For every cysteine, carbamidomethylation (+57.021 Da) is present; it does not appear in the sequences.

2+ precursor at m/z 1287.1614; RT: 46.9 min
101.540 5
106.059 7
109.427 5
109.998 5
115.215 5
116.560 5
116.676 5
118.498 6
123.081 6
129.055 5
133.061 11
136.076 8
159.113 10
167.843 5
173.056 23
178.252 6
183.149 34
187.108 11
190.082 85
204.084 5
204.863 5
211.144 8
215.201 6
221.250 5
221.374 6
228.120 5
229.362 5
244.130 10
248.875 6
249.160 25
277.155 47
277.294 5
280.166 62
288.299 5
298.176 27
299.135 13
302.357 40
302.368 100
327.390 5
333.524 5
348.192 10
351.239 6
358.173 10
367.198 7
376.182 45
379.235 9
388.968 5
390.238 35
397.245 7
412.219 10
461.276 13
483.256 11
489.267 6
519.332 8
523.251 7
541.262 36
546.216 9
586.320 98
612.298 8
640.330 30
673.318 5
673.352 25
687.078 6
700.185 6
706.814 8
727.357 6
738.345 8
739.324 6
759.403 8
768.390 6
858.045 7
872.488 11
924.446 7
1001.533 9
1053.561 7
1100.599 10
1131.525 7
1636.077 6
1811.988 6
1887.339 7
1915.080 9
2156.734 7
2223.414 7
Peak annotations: 133.061 [y1 +N]; 190.082 [y2 +G]; 376.182 [y4 +SV]; 489.267 [y5 +I]; 586.320 [y6 +P]; 673.352 [y7 +S]; 1131.525 [y12]; 277.155 [b2 +YI]; 390.238 [b3 +I]; 461.276 [b4 +A]; 759.403 [b7 +PSN]; 872.488 [b8 +L]; 1001.533 [b9 +E]; 1100.599 [b10 +V]; 173.056 [y2-17]; 358.173 [y4-18]; 249.160 [a2]; 244.130 [SVG internal]; 280.166 [SPI-18 internal]; 298.176 [SPI internal]; 299.135 [PSN internal]; 397.245 [PISV internal]; 412.219 [PSNL internal]; 541.262 [PSNLE internal]; 640.330 [PSNLEV internal]; 136.076 [immonium Y]
Suggested sequence: YIIAPSNLEVGATIQSGADSPISVGN (high, 99%)
Molecular formula: C112H181N29O40 | Monoisotopic mass: 2572.3021 Da | Precursor error: +2.4 ppm | Matched intensity: 56% | Neutral mass: 2572.308 Da | Peptide ends: one end was not made by the enzyme

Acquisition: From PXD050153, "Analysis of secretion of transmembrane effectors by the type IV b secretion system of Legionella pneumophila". Species of origin: Legionella pneumophila. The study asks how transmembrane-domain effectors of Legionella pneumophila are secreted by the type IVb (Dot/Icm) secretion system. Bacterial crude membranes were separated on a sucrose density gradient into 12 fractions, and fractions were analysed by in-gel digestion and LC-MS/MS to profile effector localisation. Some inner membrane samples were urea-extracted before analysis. Enzymatic digestion was performed using trypsin. Instrument used: Q Exactive. Fragmentation used: HCD.